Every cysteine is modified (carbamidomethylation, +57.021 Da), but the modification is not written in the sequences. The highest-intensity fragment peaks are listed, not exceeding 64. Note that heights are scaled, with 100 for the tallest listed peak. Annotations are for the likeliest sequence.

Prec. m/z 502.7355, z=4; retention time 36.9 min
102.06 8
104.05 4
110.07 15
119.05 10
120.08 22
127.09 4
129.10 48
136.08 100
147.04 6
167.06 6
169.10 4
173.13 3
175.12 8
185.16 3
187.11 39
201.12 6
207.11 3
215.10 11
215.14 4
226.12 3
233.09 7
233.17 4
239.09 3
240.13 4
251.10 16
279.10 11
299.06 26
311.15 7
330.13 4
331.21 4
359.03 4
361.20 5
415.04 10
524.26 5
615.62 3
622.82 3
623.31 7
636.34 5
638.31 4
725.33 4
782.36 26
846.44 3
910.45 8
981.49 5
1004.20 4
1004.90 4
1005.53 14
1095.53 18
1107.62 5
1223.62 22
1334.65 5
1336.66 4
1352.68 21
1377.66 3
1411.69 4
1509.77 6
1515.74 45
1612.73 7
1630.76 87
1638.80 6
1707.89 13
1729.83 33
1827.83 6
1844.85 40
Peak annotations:
y1: 175.12
y2: 361.20
y3: 524.26
y5: 725.33
y6: 782.36
y7: 910.45
y8: 981.49
y9: 1095.53
y11: 1352.68
y12: 1515.74
y13: 1630.76
y14: 1729.83
y15: 1844.85
y15 3+: 615.62
b2: 279.10
y4-NH3 2+: 311.15
y11-H2O: 1334.65
y15-NH3: 1827.83
a2: 251.10
internal-DV-CO: 187.11
internal-DV: 215.10
internal-DVD: 330.13
E immonium: 102.06
Y immonium: 136.08
Possible sequences:
1) YDVDYEKNAKGSNYWR: confident, 99%
PTMs: none
Molecular formula: C90H126N24O29
Calculated mass: 2006.9123 Da
Precursor error: +0.3 ppm
Intensity explained: 62%
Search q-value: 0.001
Precursor neutral mass: 2006.913 Da
Order not shown by the fragments: E6-K7, S12-N13

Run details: Taxon: Mus musculus. The sample: extract: 80% acetonitrile supernatant, HLB solid phase extraction, reduced and alkylated peptides. No enzymatic digestion preceded the measurement of these peptides. Which instrument? Q Exactive.